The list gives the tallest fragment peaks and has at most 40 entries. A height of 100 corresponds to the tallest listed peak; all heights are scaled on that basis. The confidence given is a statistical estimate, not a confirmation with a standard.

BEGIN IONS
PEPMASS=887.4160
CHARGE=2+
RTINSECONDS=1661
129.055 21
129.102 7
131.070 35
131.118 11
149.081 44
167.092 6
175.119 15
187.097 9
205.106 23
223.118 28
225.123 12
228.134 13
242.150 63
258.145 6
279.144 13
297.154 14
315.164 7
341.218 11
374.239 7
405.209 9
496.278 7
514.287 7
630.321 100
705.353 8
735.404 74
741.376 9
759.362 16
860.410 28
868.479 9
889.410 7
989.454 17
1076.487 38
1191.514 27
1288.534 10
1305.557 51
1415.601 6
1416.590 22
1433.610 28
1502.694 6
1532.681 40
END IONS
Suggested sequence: IQVQNDSETEPGATER (very high)
Mods: none
Molecular formula: C71H116N22O31
Precursor mass error: -0.1 ppm
Intensity explained: 59%
Bonds covered: 11 of 15
Observed mass: 1772.817 Da
Order not shown by the fragments: I1-Q2, P11-A13, T14-E15
Ion assignments: 175.12 = y1, 225.12 = b2-NH3, 228.13 = int QV, 242.15 = b2, 341.22 = b3, 405.21 = y3, 630.32 = y6, 759.36 = y7, 860.41 = y8, 989.45 = y9, 1076.49 = y10, 1191.51 = y11, 1288.53 = y12-NH3, 1305.56 = y12, 1415.60 = y13-H2O, 1416.59 = y13-NH3, 1433.61 = y13, 1532.68 = y14

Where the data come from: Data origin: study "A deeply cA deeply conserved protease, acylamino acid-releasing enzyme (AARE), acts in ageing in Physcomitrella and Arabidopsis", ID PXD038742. Sample conditions: organism: Physcomitrella patens. The protease used was trypsin. What were the spectra measured on? Q Exactive.